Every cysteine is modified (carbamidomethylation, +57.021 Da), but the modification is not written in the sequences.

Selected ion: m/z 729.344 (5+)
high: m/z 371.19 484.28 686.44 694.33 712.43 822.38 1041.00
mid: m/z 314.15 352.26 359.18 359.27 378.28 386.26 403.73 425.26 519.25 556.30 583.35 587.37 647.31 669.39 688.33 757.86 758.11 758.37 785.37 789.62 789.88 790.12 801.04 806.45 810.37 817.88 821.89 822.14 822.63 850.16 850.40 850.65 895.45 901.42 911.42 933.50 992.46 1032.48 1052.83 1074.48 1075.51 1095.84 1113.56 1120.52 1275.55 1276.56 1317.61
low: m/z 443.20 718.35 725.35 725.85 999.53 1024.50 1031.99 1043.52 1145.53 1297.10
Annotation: 359.18 -> b3, 371.19 -> internal LEQ, 403.73 -> y6^2+, 425.26 -> y3, 556.30 -> y4, 669.39 -> y5, 694.33 -> y17^3+, 806.45 -> y6, 901.42 -> b7, 992.46 -> y16^2+, 1031.99 -> y17-18^2+, 1032.48 -> y17-17^2+, 1041.00 -> y17^2+, 1145.53 -> b9, 1297.10 -> b22^2+
Assignment: MNLEQERPFVCSAPGCSQRFPTEDHLMIHR (prob. 90%)
PTMs: only the fixed ones; Monoisotopic mass: 3641.6748 Da; Intensity explained: 28%; Protein match: Cyclic AMP-responsive element-binding protein 5 (CREB5, Q02930); Taxon: Homo sapiens; Observed mass: 3641.684 Da; Order taken from the database: M1-L3, E4-R7, P8-F9, V10-A13, G15-T22, E23-D24, I28-R30

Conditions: This one is from Homo sapiens. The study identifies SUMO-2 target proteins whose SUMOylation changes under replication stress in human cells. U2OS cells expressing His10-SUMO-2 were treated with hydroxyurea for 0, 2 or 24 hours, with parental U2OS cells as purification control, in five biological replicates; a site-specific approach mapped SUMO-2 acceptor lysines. Protease used: trypsin. Tandem mass spectra were obtained by HCD.